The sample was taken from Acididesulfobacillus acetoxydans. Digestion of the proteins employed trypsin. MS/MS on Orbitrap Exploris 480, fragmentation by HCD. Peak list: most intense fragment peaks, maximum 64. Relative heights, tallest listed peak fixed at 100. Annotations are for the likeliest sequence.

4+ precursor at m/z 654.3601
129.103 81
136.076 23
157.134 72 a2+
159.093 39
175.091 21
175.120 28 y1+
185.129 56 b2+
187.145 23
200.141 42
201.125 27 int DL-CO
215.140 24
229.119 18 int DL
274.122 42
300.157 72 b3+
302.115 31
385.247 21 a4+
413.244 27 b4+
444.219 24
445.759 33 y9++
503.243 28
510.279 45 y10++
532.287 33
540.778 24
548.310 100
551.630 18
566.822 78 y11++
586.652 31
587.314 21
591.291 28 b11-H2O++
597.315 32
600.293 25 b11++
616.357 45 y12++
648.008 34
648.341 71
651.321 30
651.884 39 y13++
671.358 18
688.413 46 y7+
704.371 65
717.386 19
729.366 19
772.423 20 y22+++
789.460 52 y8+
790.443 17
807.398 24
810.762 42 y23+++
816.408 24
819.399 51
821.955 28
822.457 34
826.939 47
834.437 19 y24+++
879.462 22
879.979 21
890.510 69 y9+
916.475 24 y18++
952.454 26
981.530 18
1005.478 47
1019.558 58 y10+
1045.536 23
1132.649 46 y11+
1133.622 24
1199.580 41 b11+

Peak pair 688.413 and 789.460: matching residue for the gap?
Difference 101.047, in line with threonine (T) (residue mass 101.048).

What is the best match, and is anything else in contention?
- IADLIEKDGEDLAVLETTGTGKGLR - 0.99

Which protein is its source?
Aldehyde dehydrogenase family (DEACI_1276, A0A8S0VWA3), residues 74 to 98.

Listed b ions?
b2, b3, b4 and b11.

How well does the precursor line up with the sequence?
theoretical_mz=654.3538; error=+9.6 ppm.